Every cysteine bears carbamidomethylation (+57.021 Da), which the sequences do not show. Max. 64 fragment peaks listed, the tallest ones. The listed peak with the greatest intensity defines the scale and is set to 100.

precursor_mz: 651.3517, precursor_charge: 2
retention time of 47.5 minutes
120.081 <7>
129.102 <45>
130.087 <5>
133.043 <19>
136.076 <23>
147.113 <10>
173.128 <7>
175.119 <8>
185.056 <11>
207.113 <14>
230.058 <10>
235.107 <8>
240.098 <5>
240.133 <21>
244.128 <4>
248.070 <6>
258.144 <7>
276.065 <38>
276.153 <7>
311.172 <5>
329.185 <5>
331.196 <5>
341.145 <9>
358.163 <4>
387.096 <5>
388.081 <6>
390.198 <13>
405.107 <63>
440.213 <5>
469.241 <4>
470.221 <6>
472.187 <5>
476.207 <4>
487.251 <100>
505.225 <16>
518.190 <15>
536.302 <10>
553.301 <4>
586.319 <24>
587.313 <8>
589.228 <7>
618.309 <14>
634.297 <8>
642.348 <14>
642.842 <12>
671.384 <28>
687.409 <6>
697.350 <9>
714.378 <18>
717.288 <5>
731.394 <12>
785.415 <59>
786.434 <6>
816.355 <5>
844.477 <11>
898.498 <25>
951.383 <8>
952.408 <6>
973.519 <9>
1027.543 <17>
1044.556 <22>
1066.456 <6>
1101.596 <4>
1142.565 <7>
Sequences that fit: {"EKAELILN(deam)GGEK": "firm"}
Formula: C56H96N14O21; Measured neutral mass: 1300.689 Da
Annotation:
120.081 <7> = unknown
129.102 <45> = y1-H2O
130.087 <5> = y1-NH3
133.043 <19> = unknown
136.076 <23> = unknown
147.113 <10> = y1
173.128 <7> = unknown
175.119 <8> = unknown
185.056 <11> = unknown
207.113 <14> = unknown
230.058 <10> = unknown
235.107 <8> = unknown
240.098 <5> = unknown
240.133 <21> = b2-H2O
244.128 <4> = unknown
248.070 <6> = unknown
258.144 <7> = b2
276.065 <38> = unknown
276.153 <7> = y2
311.172 <5> = b3-H2O
329.185 <5> = b3
331.196 <5> = unknown
341.145 <9> = unknown
358.163 <4> = unknown
387.096 <5> = unknown
388.081 <6> = unknown
390.198 <13> = y4
405.107 <63> = unknown
440.213 <5> = b4-H2O
469.241 <4> = unknown
470.221 <6> = unknown
472.187 <5> = unknown
476.207 <4> = unknown
487.251 <100> = unknown
505.225 <16> = y5
518.190 <15> = unknown
536.302 <10> = unknown
553.301 <4> = b5-H2O
586.319 <24> = unknown
587.313 <8> = unknown
589.228 <7> = unknown
618.309 <14> = y6
634.297 <8> = unknown
642.348 <14> = prec-H2O^2
642.842 <12> = prec-NH3^2
671.384 <28> = unknown
687.409 <6> = unknown
697.350 <9> = unknown
714.378 <18> = unknown
717.288 <5> = unknown
731.394 <12> = y7
785.415 <59> = unknown
786.434 <6> = unknown
816.355 <5> = unknown
844.477 <11> = y8
898.498 <25> = unknown
951.383 <8> = unknown
952.408 <6> = unknown
973.519 <9> = y9
1027.543 <17> = unknown
1044.556 <22> = y10
1066.456 <6> = unknown
1101.596 <4> = unknown
1142.565 <7> = unknown

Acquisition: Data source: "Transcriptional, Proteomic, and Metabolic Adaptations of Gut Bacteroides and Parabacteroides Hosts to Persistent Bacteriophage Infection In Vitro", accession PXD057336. Proteins were proteolysed with trypsin. Data were collected with HCD fragmentation on Orbitrap Exploris 480.